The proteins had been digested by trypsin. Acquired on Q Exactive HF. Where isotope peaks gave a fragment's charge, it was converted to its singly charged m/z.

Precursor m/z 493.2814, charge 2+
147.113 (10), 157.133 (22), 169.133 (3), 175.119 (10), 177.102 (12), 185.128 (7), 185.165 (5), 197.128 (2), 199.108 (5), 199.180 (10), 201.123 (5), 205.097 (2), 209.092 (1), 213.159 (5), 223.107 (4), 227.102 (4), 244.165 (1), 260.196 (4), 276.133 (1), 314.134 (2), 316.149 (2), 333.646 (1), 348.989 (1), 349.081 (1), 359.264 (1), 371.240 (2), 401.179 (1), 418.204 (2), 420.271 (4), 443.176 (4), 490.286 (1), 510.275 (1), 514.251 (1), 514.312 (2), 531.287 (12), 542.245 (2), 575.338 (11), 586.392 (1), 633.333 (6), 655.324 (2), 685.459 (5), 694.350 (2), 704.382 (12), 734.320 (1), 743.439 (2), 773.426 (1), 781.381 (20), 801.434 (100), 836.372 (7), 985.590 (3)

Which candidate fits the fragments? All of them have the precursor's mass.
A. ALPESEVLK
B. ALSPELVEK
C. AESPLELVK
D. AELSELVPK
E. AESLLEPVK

It's A: ALPESEVLK. Matches among the b and y ions: 7 for A, 3 for B, 2 for C, 2 for D and 1 for E.

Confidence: 0.99
Assignments:
- 147.11: y1
- 157.13: a2
- 185.13: b2
- 185.17: internal VL-CO
- 199.11: internal PE-CO
- 209.09: internal PE-H2O
- 213.16: internal VL
- 227.10: internal PE
- 260.20: y2
- 314.13: internal PES
- 316.15: internal SEV
- 359.26: y3
- 443.18: internal PESE
- 542.25: internal PESEV
- 575.34: y5
- 655.32: internal PESEVL
- 704.38: y6
- 801.43: y7